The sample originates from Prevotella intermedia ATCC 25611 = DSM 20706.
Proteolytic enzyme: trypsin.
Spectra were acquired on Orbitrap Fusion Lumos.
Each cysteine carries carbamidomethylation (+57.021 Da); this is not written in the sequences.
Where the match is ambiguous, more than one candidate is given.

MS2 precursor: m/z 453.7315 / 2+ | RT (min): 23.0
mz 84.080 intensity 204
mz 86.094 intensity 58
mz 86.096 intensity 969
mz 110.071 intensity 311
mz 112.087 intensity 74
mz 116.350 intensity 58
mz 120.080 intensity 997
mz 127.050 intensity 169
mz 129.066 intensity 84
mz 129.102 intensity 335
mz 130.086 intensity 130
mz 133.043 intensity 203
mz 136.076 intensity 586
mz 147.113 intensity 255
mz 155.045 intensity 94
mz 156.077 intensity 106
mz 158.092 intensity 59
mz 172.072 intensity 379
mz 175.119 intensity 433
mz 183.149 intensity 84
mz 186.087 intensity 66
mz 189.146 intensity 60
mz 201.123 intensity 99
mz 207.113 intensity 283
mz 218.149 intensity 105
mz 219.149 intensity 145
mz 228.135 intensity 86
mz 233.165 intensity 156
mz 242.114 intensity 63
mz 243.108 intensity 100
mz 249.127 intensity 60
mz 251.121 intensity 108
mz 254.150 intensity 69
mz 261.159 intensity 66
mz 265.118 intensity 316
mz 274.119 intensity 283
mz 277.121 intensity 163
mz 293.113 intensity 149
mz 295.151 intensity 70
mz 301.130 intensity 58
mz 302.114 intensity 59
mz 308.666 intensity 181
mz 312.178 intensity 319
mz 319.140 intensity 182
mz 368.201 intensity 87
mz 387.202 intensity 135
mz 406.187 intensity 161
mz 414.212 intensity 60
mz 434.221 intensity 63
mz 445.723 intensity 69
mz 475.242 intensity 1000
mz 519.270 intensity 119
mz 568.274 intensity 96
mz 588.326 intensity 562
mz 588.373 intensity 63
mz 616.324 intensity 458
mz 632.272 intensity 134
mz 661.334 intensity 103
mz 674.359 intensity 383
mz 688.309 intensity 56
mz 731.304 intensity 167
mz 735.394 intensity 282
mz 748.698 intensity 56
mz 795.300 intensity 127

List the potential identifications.
1. GNFLYHR [near certain]

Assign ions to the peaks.
y3+ (475.242), F immonium (120.080), L/I immonium (86.096), Y immonium (136.076), y4+ (588.326), y1+ (175.119), b2+ (172.072), y2+ (312.178), H immonium (110.071), y5+ (735.394), b3+ (319.140), int FL-CO (233.165), b2-NH3+ (155.045), y5++ (368.201), R-NH3 immonium (112.087), y2-NH3+ (295.151), int FL (261.159), b4-H2O+ (414.212), y1-NH3+ (158.092), b3-NH3+ (302.114), b3-H2O+ (301.130)

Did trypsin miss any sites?
The peptide contains none.

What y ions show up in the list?
y1, y2, y3, y4 and y5.

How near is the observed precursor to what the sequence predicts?
Error -2.6 ppm vs. calculated m/z 453.7327.